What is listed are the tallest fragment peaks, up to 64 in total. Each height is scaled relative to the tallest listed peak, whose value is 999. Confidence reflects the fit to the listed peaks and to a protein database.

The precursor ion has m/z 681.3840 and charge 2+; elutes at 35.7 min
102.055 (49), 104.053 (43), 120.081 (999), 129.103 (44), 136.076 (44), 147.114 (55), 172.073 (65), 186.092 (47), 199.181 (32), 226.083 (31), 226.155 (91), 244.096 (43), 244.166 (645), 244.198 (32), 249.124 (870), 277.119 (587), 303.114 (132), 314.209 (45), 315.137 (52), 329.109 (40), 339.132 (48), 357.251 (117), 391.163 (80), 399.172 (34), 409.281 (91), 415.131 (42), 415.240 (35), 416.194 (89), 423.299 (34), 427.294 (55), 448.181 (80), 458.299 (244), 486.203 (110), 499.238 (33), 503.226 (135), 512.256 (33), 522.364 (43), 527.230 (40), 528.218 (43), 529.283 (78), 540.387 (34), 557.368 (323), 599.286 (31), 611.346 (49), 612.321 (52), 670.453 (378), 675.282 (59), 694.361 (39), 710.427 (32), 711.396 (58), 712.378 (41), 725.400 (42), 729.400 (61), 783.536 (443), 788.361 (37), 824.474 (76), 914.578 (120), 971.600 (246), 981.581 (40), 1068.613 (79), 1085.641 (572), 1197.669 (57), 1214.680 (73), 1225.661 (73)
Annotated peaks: {"147.114": "y1", "244.166": "y2", "357.251": "y3", "458.299": "y4", "557.368": "y5", "670.453": "y6", "783.536": "y7", "914.578": "y8", "971.600": "y9", "1085.641": "y10", "1214.680": "y11", "277.119": "b2", "391.163": "b3", "448.181": "b4", "129.103": "y1-H2O", "226.155": "y2-H2O", "1068.613": "y10-NH3", "1197.669": "y11-NH3", "675.282": "b6-NH3", "788.361": "b7-NH3", "249.124": "a2", "172.073": "internal NG", "226.083": "internal EN-H2O", "244.096": "internal EN", "303.114": "internal NGM", "314.209": "internal IVT", "415.240": "internal GMLI", "427.294": "internal LIVT", "102.055": "immonium E", "104.053": "immonium M", "120.081": "immonium F"}
Best hit: FENGMLIVTLPK
Certainty: confident
Other candidates: nothing close
Modifications: none
Formula: C63H104N14O17S
Matched intensity: 79%
Backbone bonds with an ion: 11 of 11
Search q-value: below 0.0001
Stretches of unproven order: none

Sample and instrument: Organisms in this study: Nitratidesulfovibrio vulgaris str. Hildenborough and Methanococcus maripaludis S2. Recorded for this sample: material: whole cells; medium: CCMA medium, anaerobic, 37 °C; time: stationary phase. For digestion, trypsin was used. Instrument used: Orbitrap Exploris 480. Fragmentation used: HCD.